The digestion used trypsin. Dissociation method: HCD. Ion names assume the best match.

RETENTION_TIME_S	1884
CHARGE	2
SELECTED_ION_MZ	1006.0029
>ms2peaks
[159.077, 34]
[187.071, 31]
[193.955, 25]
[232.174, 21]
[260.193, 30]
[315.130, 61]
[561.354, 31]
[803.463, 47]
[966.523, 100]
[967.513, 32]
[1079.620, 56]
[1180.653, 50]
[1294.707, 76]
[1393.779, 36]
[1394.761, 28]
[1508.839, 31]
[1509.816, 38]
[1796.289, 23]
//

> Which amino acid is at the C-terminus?
That is lysine (K).

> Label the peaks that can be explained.
260.193,y2
561.354,y5
803.463,y7
966.523,y8
1079.620,y9
1180.653,y10
1294.707,y11
1393.779,y12
187.071,b2
315.130,b3
159.077,a2

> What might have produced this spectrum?
GEQTSDVNTLYNQSTILK (99%)

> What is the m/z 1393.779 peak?
Ion: y12. m/z: 1393.779. Corresponds to the last 12 residues (VNTLYNQSTILK), charge 1+.

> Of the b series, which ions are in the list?
b2 and b3.